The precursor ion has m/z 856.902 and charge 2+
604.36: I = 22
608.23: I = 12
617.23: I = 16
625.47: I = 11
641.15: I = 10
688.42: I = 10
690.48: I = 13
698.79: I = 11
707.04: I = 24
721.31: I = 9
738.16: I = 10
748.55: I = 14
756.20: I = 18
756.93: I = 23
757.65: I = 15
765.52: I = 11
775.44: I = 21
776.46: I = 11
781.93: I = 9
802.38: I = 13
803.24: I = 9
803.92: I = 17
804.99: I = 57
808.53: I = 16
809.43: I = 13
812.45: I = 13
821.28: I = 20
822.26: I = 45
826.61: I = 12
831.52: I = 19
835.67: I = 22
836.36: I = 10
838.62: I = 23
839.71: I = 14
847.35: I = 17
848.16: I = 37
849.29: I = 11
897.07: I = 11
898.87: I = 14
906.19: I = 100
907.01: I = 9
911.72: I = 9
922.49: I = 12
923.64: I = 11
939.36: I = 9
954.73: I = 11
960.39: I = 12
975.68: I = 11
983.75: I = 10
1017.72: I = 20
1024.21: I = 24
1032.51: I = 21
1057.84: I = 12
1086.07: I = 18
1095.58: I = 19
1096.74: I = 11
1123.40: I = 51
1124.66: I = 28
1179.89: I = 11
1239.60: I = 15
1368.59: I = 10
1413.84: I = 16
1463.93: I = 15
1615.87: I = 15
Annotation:
ion	m/z
y6	688.42
y7 +S	775.44
y8 +F	922.49
y10 +SD	1124.66
y11 +D	1239.60
y13 +SS	1413.84
y14²⁺ +V	756.93
b13	1368.59
prec-H2O²⁺	848.16
y7+i	776.46
Matches:
* SIVSSDSDFSDEVIGR (99%)
Explained intensity: 16%; Backbone bonds with an ion: 8 of 15; From protein: HTH-type transcriptional regulatory protein TyrR (B2M23_12170, A0AAC9QUZ9); Location: 145-160; Precursor neutral mass: 1711.789 Da

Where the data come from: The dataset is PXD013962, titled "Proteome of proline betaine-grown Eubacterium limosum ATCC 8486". organism=Eubacterium limosum. Recorded for this sample: strain: ATCC 8486; material: cells; medium: defined medium with 50 mM proline betaine; treatment: growth substrate proline betaine. Proteins were digested with trypsin. Instrument: Orbitrap Fusion. Low-resolution MS/MS; allow 0.5 m/z on fragment masses.